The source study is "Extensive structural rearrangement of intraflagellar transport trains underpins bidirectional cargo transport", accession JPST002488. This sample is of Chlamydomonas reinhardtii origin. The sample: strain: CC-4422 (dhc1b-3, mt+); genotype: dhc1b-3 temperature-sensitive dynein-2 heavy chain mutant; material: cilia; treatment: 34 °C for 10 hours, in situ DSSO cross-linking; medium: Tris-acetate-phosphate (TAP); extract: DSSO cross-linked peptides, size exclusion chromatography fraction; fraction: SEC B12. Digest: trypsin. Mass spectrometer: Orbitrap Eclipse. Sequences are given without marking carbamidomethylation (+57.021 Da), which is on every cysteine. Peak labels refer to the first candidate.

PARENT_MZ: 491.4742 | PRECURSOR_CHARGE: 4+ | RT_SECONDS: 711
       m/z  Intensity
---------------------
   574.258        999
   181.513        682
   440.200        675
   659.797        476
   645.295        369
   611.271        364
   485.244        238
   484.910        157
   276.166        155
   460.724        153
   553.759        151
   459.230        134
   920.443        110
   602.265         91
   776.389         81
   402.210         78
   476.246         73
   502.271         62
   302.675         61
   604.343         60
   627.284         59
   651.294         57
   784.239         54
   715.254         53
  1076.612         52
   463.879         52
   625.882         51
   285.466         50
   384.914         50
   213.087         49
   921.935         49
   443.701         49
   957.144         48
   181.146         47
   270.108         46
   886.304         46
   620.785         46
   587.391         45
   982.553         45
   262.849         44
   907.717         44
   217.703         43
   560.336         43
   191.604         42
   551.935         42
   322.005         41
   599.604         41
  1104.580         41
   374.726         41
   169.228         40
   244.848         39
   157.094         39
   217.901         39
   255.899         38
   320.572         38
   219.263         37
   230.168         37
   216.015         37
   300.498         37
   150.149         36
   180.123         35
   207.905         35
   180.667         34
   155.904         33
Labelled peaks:
y2 +TR: 276.166
y4 +AE: 476.246
y5 +K: 604.343
y5(2+): 302.675
y7 +GD: 776.389
y9 +GS: 920.443
y9(2+): 460.724
y11(2+) +GE: 553.759
y12(2+) +D: 611.271
y13(2+) +P: 659.797
y13(3+): 440.200
y14(3+) +A: 463.879
b4: 402.210
b5 +G: 459.230
b6 +D: 574.258
b7 +A: 645.295
y12-H2O(2+): 602.265
b7-H2O: 627.284
internal-PD: 213.087
internal-PDG: 270.108
Likeliest peptide: RSSAGDAPDGEGSGDKAETR, probability 99%
Modified residues: none
Elemental formula: C75H123N27O35
Theoretical neutral mass: 1961.8675 Da
Precursor error: +0.1 ppm
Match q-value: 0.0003
Protein match: 1,3-beta-glucan synthase (CHLRE_13g574900v5, A0A2K3CZX6)
Location: 1249-1268
Organism: Chlamydomonas reinhardtii
Observed mass: 1961.868 Da